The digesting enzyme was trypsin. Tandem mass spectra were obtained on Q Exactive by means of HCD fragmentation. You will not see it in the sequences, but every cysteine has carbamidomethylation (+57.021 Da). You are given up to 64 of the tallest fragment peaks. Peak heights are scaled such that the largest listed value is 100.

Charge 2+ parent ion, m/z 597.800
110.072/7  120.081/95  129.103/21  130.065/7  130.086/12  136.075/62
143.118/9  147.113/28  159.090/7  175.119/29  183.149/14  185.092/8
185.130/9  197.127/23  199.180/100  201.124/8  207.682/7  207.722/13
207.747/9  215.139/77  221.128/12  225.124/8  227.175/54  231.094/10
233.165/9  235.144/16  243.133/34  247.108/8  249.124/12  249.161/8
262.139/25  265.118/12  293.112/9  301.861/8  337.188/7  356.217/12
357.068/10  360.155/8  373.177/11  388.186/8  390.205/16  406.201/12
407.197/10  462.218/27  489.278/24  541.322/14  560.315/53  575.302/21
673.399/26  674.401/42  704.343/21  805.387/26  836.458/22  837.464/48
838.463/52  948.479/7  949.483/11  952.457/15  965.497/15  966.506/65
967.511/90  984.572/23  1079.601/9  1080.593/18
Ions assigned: 120.081 imm(F); 129.103 y1-H2O; 130.086 y1-NH3; 147.113 y1; 215.139 a2; 225.124 b2-H2O; 243.133 b2; 262.139 y2; 390.205 b3; 462.218 y4; 575.302 y5; 704.343 y6; 805.387 y7; 952.457 y8
Top hit: ELFTEIAEDK (prob. 99%)
Modified residues: none | Chemical formula: C53H83N11O20 | Calculated mass: 1193.5816 Da | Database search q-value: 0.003 | Measured neutral mass: 1193.585 Da | Termini: one end was not made by the enzyme